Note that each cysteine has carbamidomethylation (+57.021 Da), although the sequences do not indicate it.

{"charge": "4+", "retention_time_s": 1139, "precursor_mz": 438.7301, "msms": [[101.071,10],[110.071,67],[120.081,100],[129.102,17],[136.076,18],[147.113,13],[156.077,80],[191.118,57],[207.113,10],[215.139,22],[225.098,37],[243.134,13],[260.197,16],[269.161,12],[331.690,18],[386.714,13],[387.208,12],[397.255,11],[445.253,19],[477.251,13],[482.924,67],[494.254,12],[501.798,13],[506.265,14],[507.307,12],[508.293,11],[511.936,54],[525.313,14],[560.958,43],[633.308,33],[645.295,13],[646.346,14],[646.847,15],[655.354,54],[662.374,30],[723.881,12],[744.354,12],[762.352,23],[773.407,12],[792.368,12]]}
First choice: AFSHGSYLVQHQKIH [near certain, 99%]
Modifications: none | Formula: C80H118N24O21 | Calculated mass: 1750.8903 Da | Error: +0.5 ppm | Explained intensity: 77% | Bond coverage: 11 of 14 | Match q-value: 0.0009 | Precursor neutral mass: 1750.891 Da | Cleavage: one end was not made by the enzyme | Order not fixed by the main ion series: G5-Y7, V9-Q10
Fragment matches: 101.071 imm Q, 110.071 imm H, 120.081 imm F, 136.076 imm Y, 156.077 y1+, 191.118 a2+, 225.098 SH internal, 269.161 y2+, 331.690 y5++, 387.208 y6-NH3++, 397.255 y3+, 445.253 y7++, 482.924 y12+++, 501.798 y8++, 507.307 y4-H2O+, 508.293 y4-NH3+, 511.936 y13+++, 525.313 y4+, 560.958 y14+++, 646.346 y11-H2O++, 646.847 y11-NH3++, 655.354 y11++, 662.374 y5+, 723.881 y12++, 773.407 y6-NH3+

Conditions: Conditions of this sample: run type: standard; material: synthetic tryptic peptide pool. Which instrument and fragmentation? Orbitrap Fusion ETD and HCD. Source: synthetic peptides.